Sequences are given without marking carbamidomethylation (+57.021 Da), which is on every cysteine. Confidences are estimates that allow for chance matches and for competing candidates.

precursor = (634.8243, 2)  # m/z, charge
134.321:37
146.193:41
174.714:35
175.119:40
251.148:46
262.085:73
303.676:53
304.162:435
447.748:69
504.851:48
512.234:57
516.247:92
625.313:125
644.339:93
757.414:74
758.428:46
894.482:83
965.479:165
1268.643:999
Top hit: CTLHLKPDER 99%
Mods: only the fixed ones
Elemental formula: C53H89N17O17S
Mass error: -0.2 ppm
Backbone bonds with an ion: 7 of 9
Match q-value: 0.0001
Neutral mass: 1267.634 Da
Ion assignments:
175.12,y1
304.16,y2
516.25,y4
644.34,y5
757.41,y6
894.48,y7
447.75,y7 2+
262.09,b2
512.23,b4
625.31,b5
965.48,b8
1268.64,parent

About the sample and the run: The study covers Spodoptera frugiperda and Trichoplusia ni. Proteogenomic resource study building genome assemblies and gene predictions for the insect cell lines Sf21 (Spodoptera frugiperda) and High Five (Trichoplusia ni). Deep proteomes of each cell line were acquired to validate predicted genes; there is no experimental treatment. Experimental condition: strain: High Five; material: cells; extract: tryptic peptides, high pH reversed-phase prefractionated; method: MaxQuant Andromeda peak list, HCD FTMS. Enzyme used for proteolysis: trypsin. Multiply charged fragments may be listed at their singly charged m/z, since the data were charge-deconvoluted.